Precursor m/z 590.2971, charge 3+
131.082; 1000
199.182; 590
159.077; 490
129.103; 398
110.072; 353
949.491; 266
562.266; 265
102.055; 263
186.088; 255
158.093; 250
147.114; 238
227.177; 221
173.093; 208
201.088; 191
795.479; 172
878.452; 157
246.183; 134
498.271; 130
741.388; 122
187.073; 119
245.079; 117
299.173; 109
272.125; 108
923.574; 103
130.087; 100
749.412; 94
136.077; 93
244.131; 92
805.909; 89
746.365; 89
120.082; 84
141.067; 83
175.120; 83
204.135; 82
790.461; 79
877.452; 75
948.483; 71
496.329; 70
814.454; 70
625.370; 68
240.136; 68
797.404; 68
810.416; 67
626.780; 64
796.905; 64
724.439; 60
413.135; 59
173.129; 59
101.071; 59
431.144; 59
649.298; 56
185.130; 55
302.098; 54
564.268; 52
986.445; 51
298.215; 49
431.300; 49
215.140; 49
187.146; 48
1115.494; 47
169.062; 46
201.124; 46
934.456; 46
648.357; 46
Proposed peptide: SAEGEDEQKAVEHLVK
Est. probability: 99%
Molecular formula: C74H121N21O29
Monoisotopic mass: 1767.8639 Da
Share of listed intensity explained: 46%
Cleavages seen: 10 of 15
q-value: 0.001
Neutral mass: 1767.869 Da
Specificity: one end was not made by the enzyme
Residues whose order the peaks leave open: S1-A2, G4-E5, D6-Q8, H13-L14
Labelled peaks:
mz,ion
147.114,y1
246.183,y2
496.329,y4
625.370,y5
724.439,y6
795.479,y7
923.574,y8
648.357,y11^2+
741.388,y13^2+
805.909,y14^2+
159.077,b2
129.103,y1-18
130.087,y1-17
796.905,y14-18^2+
141.067,b2-18
131.082,a2
302.098,GED internal
431.144,EGED internal
101.071,immonium Q
102.055,immonium E
110.072,immonium H
797.404,y14-18^2+ iso1

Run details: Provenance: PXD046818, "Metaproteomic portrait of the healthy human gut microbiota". Fecal samples from existing datasets; LC-MS/MS data-dependent label-free acquisition on Orbitrap instruments, no subcellular or offline peptide fractionation; preparation per original studies. Conditions of this sample: organism: human gut metagenome; material: feces; clinical group: healthy. Protease for the digest: trypsin. Recorded with HCD fragmentation (instrument: orbitrap).